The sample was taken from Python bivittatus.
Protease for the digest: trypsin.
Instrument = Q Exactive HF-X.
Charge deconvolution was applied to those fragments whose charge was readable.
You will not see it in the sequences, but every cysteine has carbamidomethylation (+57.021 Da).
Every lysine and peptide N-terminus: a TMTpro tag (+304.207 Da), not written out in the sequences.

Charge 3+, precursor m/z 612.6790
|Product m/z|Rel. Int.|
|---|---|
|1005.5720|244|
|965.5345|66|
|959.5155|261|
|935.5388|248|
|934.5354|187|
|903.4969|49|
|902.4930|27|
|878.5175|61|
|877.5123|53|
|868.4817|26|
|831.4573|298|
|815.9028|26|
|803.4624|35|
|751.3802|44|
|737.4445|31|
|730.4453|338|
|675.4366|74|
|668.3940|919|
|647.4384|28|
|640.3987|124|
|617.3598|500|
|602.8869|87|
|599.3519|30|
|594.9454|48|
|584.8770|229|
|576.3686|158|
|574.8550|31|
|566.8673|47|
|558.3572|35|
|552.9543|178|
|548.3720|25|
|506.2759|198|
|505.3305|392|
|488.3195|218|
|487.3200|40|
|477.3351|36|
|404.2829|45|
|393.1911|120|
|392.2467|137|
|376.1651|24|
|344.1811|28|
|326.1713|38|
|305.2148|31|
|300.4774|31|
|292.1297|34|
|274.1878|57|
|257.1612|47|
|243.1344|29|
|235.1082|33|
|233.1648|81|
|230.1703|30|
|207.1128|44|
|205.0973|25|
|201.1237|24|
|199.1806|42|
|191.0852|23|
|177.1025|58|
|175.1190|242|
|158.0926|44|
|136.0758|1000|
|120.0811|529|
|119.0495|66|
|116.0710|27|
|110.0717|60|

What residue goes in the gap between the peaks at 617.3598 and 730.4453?
Subtraction gives 113.0855, which matches the residue mass of leucine or isoleucine (L/I) (113.0841).

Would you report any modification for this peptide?
None.

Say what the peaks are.
immonium Y	136.08
b3	668.39
immonium F	120.08
y5	617.36
b2	505.33
y6	730.45
b4	831.46
b6	959.52
y9	1005.57
y1	175.12
y4	488.32
y8	934.54
b1	392.25
a3	640.40
internal GF-CO	177.10
y2	274.19
y7	877.51
y2-NH3	257.16
y1-NH3	158.09
internal YA-CO	207.11
b2-H2O	487.32
internal LET-H2O	326.17
a2	477.34
a4	803.46
internal YAG	292.13
internal YA	235.11
intact tag	305.21
y5-H2O	599.35
internal LE	243.13
internal LET	344.18
b5	902.49
internal GF	205.10

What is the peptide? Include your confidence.
SLYYAGFLETLVR
Posterior probability: 99%
Other contenders: none close

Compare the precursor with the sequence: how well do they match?
That is an error of -0.1 ppm, since the calculated m/z is 612.6791.

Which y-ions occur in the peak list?
y1, y2, y4, y5, y6, y7, y8 and y9.

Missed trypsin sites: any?
No.